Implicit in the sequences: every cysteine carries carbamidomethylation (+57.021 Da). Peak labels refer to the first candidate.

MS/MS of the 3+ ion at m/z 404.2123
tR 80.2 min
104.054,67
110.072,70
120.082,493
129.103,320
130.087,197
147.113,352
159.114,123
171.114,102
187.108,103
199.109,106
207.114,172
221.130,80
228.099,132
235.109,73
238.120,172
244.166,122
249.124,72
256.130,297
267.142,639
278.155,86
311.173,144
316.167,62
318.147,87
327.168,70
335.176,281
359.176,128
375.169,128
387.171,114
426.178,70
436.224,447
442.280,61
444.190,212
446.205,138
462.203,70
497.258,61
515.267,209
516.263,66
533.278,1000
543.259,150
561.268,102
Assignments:
  104.05 immonium M
  120.08 immonium F
  129.10 y1-H2O
  130.09 y1-NH3
  147.11 y1
  159.11 a2
  171.11 int. PT-CO
  187.11 b2
  199.11 int. PT
  207.11 int. SF-CO
  221.13 int. FT-CO
  235.11 int. SF
  238.12 int. PTG-H2O
  249.12 int. FT
  256.13 int. PTG
  267.14 y5^2
  278.16 y2
  316.17 b3-H2O
  318.15 y3-NH3
  335.18 y3
  387.17 int. PTGM
  436.22 y4
  515.27 y5-H2O
  533.28 y5
  561.27 b6-H2O
Putative peptide: VSFTGSVPTGMK [0.99]
Chemical formula: C53H87N13O17S | Mass error: +7.2 ppm | Share of listed intensity explained: 78% | Backbone bonds with an ion: 6 of 11 | Protein: 4-trimethylaminobutyraldehyde dehydrogenase (ALDH9A1, P49189) | Species: Homo sapiens | Measured neutral mass: 1209.615 Da | Order taken from the database: V1-S2, F3-V7

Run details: Material from Homo sapiens was analysed. Recorded for this sample: method: Q Exactive, LC-MS/MS. The sample was digested using trypsin. Fragmentation was done with HCD.